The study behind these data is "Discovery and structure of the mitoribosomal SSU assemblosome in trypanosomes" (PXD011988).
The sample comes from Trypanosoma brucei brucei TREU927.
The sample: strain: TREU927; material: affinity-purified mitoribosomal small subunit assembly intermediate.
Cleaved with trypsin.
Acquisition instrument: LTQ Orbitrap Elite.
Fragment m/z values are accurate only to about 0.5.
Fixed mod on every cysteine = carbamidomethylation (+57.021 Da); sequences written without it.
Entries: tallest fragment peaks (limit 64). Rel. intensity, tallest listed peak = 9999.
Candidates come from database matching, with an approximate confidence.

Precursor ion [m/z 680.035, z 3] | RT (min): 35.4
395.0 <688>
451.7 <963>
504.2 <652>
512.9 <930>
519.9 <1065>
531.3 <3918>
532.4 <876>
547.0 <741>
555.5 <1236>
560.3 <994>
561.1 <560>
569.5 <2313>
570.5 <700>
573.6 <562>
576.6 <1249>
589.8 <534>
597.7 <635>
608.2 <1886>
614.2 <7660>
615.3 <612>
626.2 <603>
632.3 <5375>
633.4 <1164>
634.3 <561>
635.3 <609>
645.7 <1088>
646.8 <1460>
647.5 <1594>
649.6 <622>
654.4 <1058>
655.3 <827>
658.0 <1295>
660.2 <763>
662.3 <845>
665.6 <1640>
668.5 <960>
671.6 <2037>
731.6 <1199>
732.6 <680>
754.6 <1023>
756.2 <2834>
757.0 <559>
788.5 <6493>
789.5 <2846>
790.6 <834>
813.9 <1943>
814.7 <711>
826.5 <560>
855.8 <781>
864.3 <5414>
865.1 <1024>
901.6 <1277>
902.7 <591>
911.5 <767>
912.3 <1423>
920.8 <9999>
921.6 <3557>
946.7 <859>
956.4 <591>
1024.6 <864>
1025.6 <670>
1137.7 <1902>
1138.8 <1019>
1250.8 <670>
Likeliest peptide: VVITDHNMNLLGVTPMRK
Assignment confidence: near certain, 99%
Could also be: none found
Modified residues: none; Molecular formula: C88H152N26O25S2; Calculated monoisotopic mass: 2037.0863 Da; Matched intensity: 66%; Bonds covered: 12 of 17; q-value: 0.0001; Species: Trypanosoma brucei
Ion assignments: 531.3 (y4), 632.3 (y5), 731.6 (y6), 788.5 (y7), 395.0 (y7++), 901.6 (y8), 756.2 (y13++), 813.9 (y14++), 864.3 (y15++), 576.6 (y15+++), 920.8 (y16++), 614.2 (y16+++), 665.6 (b6), 1024.6 (b9), 512.9 (b9++), 1137.7 (b10), 569.5 (b10++), 1250.8 (b11), 626.2 (b11++), 654.4 (b12++), 754.6 (b14++), 946.7 (b17++), 532.4 (y4 iso1), 633.4 (y5 iso1), 732.6 (y6 iso1), 789.5 (y7 iso1), 902.7 (y8 iso1), 1025.6 (b9 iso1), 1138.8 (b10 iso1)